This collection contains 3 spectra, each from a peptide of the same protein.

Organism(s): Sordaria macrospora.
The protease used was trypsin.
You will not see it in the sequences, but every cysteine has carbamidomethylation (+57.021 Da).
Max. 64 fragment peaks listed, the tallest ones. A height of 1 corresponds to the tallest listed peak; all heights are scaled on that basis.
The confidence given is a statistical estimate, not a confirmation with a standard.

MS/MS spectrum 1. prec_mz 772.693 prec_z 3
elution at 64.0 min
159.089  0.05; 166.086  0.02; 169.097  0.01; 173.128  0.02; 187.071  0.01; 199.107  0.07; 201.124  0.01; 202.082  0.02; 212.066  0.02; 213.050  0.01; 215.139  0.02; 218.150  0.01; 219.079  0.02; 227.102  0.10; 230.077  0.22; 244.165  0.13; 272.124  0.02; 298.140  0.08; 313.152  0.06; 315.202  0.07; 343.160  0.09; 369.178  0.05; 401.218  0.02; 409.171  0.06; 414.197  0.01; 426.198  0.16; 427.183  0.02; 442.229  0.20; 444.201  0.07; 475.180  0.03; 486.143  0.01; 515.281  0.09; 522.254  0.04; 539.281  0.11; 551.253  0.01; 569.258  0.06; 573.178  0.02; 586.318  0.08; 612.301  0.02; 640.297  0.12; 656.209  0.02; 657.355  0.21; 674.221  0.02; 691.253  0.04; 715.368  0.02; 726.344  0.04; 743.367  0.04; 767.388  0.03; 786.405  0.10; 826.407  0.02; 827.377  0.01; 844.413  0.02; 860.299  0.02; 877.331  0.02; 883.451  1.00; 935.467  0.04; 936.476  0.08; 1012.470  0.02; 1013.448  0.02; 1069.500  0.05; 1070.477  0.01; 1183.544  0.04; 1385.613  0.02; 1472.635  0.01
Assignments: 883.451 -> y9, 230.077 -> b2, 657.355 -> y7, 442.229 -> y9 2+, 426.198 -> b4-H2O, 244.165 -> y2, 539.281 -> b5-H2O, 786.405 -> y8, 227.102 -> internal EP, 515.281 -> y5, 343.160 -> b3, 298.140 -> internal PEA, 586.318 -> y6, 444.201 -> b4, 315.202 -> y3, 199.107 -> internal EP-CO, 569.258 -> internal PEAAAE, 369.178 -> internal PEAA, 1069.500 -> y11, 743.367 -> b6, 1183.544 -> y12, 726.344 -> b6-NH3, 427.183 -> b4-NH3, 215.139 -> internal LT, 1385.613 -> y14, 212.066 -> b2-H2O, 844.413 -> b7, 826.407 -> b7-H2O, 202.082 -> a2, 272.124 -> internal EAA, 401.218 -> internal TLW, 187.071 -> internal GE, 169.097 -> internal AP, 213.050 -> b2-NH3, 1472.635 -> y15
Putative IDs:
- DNLTLWTSSDNGEPEAAAEAPK (prob. 0.99)

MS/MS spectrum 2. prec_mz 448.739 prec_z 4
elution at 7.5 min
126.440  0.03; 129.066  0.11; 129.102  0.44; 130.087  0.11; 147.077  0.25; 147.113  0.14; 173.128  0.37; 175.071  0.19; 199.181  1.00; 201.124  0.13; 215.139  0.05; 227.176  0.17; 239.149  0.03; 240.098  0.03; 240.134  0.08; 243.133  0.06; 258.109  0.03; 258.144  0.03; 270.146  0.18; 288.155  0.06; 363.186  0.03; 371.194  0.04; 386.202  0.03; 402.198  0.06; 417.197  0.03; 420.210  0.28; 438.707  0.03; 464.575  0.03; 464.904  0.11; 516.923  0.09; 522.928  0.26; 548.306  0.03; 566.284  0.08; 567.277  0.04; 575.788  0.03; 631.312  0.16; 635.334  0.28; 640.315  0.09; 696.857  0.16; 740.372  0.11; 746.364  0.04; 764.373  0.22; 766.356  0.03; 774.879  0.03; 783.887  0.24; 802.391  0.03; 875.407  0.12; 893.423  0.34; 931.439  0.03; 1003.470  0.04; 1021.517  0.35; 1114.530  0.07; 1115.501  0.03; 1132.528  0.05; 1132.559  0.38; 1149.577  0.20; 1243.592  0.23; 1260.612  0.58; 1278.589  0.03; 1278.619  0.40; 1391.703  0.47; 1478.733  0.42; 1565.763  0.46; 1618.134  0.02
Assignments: 199.181 -> a2, 1260.612 -> y11-H2O, 1391.703 -> y12, 1565.763 -> y14, 129.102 -> y1-H2O, 1478.733 -> y13, 1278.619 -> y11, 1132.559 -> y10-NH3, 173.128 -> internal IS-CO, 1021.517 -> y9, 893.423 -> y8, 420.210 -> y4, 635.334 -> y6, 147.077 -> internal SS-CO, 764.373 -> y7, 1149.577 -> y10, 175.071 -> internal SS, 270.146 -> internal ISS-H2O, 227.176 -> b2, 147.113 -> y1, 201.124 -> internal IS, 875.407 -> y8-H2O, 130.087 -> y1-NH3, 566.284 -> y10-H2O 2+, 243.133 -> internal IE, 288.155 -> internal ISS, 402.198 -> y4-H2O, 215.139 -> internal IE-CO, 746.364 -> y7-H2O, 371.194 -> internal IEQ, 363.186 -> y3, 417.197 -> internal SSIE, 240.098 -> internal EQ-H2O, 774.879 -> y14-NH3 2+, 386.202 -> internal EQK, 548.306 -> y5, 258.109 -> internal EQ, 258.144 -> y2-H2O, 464.575 -> y12 3+
Putative IDs:
- IISSIEQKEESKGSEK (prob. 0.99)

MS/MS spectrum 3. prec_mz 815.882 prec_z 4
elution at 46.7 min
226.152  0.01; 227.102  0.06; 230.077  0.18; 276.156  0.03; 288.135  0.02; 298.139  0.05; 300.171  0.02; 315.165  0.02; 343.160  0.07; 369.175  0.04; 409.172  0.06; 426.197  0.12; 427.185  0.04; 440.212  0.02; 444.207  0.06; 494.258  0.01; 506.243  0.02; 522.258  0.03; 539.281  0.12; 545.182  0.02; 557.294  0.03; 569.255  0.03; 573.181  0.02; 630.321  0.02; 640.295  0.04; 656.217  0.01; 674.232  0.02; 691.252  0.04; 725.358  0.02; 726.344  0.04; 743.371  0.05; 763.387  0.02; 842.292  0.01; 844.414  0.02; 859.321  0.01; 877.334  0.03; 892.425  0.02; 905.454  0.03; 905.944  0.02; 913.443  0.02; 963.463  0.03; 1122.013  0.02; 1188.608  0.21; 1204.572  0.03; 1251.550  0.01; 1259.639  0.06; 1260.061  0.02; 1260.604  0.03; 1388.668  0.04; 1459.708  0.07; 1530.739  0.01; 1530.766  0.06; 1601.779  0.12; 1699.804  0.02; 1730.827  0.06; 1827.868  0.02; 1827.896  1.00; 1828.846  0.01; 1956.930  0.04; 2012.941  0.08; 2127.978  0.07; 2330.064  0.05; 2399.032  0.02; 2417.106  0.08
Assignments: 1827.896 -> y17, 1188.608 -> y10, 230.077 -> b2, 426.197 -> b4-H2O, 539.281 -> b5-H2O, 1601.779 -> y15, 2417.106 -> y23, 2127.978 -> y20, 1459.708 -> y13, 343.160 -> b3, 444.207 -> b4, 1730.827 -> y16, 227.102 -> internal EP, 1259.639 -> y11, 1530.766 -> y14, 2330.064 -> y22, 298.139 -> internal PEA, 743.371 -> b6, 1388.668 -> y12, 1956.930 -> y18, 427.185 -> b4-NH3, 726.344 -> b6-NH3, 369.175 -> internal PEAA, 557.294 -> b5, 963.463 -> y8, 569.255 -> internal PEAAAE, 276.156 -> y2, 905.454 -> y17-H2O 2+, 288.135 -> internal WT, 506.243 -> y4, 1122.013 -> y21 2+, 630.321 -> y11 2+, 315.165 -> a3, 300.171 -> internal LW, 905.944 -> y17-NH3 2+, 844.414 -> b7, 892.425 -> y7, 725.358 -> b6-H2O, 440.212 -> internal PEAAA, 763.387 -> y6, 913.443 -> b8-H2O, 226.152 -> internal PK
Putative IDs:
- DNLTLWTSSDNGEPEAAAEAPKAEEKTEEK (prob. 0.99)

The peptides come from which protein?
14-3-3 domain-containing protein (SMACR_04577, A0A8S9A2I6).

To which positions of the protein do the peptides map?
IISSIEQKEESKGSEK (42-57), DNLTLWTSSDNGEPEAAAEAPK (206-227), DNLTLWTSSDNGEPEAAAEAPKAEEKTEEK (206-235).

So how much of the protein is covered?
Residues covered: 46; residues in the protein: 247; coverage: 19%.